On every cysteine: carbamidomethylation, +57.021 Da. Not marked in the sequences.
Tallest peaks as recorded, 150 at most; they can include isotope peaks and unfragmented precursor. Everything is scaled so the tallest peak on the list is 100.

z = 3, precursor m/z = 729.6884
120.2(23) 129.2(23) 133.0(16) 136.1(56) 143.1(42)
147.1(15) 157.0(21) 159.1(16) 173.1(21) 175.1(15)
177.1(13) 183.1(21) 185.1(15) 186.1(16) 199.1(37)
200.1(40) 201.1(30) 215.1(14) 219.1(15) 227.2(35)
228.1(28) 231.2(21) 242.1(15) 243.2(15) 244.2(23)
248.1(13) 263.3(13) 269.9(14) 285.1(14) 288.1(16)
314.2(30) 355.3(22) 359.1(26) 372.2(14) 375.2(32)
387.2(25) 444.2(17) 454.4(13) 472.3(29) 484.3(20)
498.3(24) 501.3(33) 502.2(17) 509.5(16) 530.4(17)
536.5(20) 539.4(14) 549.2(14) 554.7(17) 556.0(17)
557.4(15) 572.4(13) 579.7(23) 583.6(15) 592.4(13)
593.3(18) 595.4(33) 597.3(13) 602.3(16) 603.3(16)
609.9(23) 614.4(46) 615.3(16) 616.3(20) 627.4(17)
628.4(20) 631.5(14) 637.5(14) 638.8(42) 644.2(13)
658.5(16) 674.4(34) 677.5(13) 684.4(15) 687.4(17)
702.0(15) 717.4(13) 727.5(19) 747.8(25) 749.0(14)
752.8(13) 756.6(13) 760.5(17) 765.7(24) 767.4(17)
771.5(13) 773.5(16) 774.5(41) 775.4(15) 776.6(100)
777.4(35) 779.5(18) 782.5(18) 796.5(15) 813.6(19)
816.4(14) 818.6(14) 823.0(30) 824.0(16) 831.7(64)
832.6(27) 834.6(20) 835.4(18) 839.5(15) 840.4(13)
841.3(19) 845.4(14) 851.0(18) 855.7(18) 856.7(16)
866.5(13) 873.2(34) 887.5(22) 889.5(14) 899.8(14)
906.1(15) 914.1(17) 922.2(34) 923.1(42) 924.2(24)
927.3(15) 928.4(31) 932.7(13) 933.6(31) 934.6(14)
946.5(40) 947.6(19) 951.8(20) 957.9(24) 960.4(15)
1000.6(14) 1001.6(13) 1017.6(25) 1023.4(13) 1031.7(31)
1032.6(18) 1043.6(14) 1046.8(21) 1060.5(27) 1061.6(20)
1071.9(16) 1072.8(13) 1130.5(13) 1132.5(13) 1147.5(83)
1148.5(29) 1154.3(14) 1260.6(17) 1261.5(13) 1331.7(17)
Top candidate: [Carbamyl]-VTEQLIEAISNGDFESYTK - 0.80; alternatively another sequence or form - 0.20
Observed mass: 2186.043 Da
Peak assignments:
* 1147.5 = y(10)
* 136.1 = imm Y
* 614.4 = b(5)
* 143.1 = b(1)
* 774.5 = y(6)
* 946.5 = y(8)
* 501.3 = b(4)
* 1148.5 = y(10) M+1
* 1060.5 = y(9)
* 498.3 = y(4)
* 244.2 = b(2)
* 484.3 = b(4)-NH3
* 1061.6 = y(9) M+1
* 727.5 = b(6)
* 947.6 = y(8) M+1
* 627.4 = y(5)
* 1331.7 = y(12)
* 1260.6 = y(11)
* 615.3 = b(5) M+1
* 147.1 = y(1)
* 775.4 = y(6) M+1
* 889.5 = y(7)
* 845.4 = b(15)++
* 1261.5 = y(11) M+1
* 248.1 = y(2)

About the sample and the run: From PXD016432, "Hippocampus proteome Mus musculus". organism=Mus musculus. Hippocampus total protein extracted, in-solution digested with trypsin/LysC; nanoLC C18 gradient 3–40% acetonitrile over 50 min, Orbitrap Fusion, data-dependent top-40 CID/HCD; MaxQuant label-free quantification. Peptides were produced with trypsin as the protease. Setup: Orbitrap Fusion ETD, HCD. The fragment scans are low resolution (about ±0.5 m/z).